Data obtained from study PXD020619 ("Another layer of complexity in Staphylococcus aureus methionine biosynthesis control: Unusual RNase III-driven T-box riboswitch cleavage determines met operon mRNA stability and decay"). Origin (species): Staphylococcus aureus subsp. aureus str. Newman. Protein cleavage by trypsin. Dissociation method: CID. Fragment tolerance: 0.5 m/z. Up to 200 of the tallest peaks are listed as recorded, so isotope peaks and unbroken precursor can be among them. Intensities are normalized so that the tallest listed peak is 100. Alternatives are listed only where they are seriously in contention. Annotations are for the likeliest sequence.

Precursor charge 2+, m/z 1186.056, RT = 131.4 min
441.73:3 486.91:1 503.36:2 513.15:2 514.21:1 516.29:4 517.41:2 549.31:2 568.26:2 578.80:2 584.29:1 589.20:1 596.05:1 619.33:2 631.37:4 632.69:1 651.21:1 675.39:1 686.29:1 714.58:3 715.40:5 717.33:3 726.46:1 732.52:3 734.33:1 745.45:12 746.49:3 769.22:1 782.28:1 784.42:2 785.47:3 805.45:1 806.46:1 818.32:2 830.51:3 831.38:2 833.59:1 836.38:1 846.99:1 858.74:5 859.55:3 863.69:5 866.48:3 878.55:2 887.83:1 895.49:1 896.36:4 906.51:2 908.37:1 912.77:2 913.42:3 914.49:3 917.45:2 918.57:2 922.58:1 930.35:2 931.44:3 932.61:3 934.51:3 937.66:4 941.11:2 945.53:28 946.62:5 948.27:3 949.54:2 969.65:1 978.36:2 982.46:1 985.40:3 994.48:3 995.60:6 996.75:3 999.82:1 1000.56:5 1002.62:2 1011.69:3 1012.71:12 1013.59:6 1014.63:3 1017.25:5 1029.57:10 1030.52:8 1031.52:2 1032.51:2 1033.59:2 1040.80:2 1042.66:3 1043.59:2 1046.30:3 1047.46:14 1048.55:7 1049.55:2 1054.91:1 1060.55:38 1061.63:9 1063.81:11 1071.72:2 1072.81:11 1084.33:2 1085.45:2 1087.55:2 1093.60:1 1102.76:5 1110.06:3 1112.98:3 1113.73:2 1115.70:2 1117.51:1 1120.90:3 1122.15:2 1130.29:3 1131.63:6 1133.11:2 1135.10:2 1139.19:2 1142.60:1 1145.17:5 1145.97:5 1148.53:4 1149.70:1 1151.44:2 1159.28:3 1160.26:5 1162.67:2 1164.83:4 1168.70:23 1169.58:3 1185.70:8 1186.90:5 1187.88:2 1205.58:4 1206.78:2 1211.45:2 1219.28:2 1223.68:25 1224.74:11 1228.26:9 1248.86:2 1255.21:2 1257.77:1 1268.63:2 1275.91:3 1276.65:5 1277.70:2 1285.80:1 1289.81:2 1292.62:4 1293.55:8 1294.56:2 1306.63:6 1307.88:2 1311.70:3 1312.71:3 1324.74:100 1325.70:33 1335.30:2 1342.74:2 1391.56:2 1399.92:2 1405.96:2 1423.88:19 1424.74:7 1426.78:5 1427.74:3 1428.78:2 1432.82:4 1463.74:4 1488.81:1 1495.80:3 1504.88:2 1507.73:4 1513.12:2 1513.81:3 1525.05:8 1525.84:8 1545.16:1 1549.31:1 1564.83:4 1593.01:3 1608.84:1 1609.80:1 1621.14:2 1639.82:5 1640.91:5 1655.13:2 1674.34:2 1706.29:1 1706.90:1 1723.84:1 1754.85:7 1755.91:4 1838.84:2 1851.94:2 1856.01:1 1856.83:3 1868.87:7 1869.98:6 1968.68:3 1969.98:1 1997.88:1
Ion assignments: y_4 (516.29) | y_5 +D (631.37) | y_6 +N (745.45) | y_8 +SL (945.53) | y_9 +D (1060.55) | y_10 +Y (1223.68) | y_11 +T (1324.74) | y_12 +V (1423.88) | y_14 +DT (1639.82) | y_15 +D (1754.85) | y_16 +N (1868.87) | y_18^2 +QF (1072.81) | b_4 (503.36) | b_6 +ND (732.52) | b_9 +DTV (1047.46) | b_10 +T (1148.53) | b_11 +Y (1311.70) | b_12 +D (1426.78) | b_13 +S (1513.81) | y_9-H2O (1042.66) | y_10-H2O (1205.58) | y_11-H2O (1306.63) | y_13-NH3 (1507.73) | y_18-H2O^2 (1063.81) | b_6-NH3 (715.40) | b_8-NH3 (931.44) | b_9-H2O (1029.57) | b_10-NH3 (1131.63) | b_11-H2O (1293.55) | y_4 13C (517.41) | y_6 13C (746.49) | y_8 13C (946.62) | b_9 13C (1048.55) | y_9 13C (1061.63) | b_10 13C (1149.70) | y_10 13C (1224.74) | b_11 13C (1312.71) | y_11 13C (1325.70) | y_12 13C (1424.74) | b_12 13C (1427.74) | y_14 13C (1640.91) | y_15 13C (1755.91) | y_16 13C (1869.98)
Candidate sequences:
- LNQFNDDTVTYDSLNDLLDR (99%)
Modifications: none
Elemental formula: C101H155N27O39
Source protein: Rqc2 homolog RqcH (rqcH, A0A0H3K7Q0)
Position in protein: 256-275
Organism: Staphylococcus aureus
Observed mass: 2370.097 Da
Stretches of unproven order: L1-N2, Q3-F4, D7-T8, L17-R20